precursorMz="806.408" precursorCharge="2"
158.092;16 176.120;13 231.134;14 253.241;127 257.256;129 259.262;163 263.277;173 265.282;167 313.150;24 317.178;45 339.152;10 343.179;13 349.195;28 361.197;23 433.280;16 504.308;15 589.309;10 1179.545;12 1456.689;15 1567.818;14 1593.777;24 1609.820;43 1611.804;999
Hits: {"(+304.21)-QAATMSEVEWR": 0.90}
Modified residues: a TMTpro tag on the N-terminus; Molecular formula: C63[13C]7H111N17[15N]2O22S; Calculated mass: 1610.8047 Da; Bonds covered: 4 of 10; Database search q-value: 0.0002; Neutral mass: 1610.801 Da; Stretches of unproven order: A3-E7, V8-E9, W10-R11
Ions assigned: [(1611.804, "prec"), (361.197, "y2"), (158.092, "y1-NH3"), (433.280, "b1"), (504.308, "b2"), (1179.545, "y10"), (589.309, "y4")]

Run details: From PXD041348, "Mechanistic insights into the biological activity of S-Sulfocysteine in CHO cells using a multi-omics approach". The sample material stems from Cricetulus griseus. The sample: run type: fraction series; strain: CHO-K1 GS; material: cells; extract: tryptic peptides, high pH reversed-phase fraction; fraction: fraction 2. Proteins were subjected to digestion with trypsin. Data acquired on timsTOF Pro.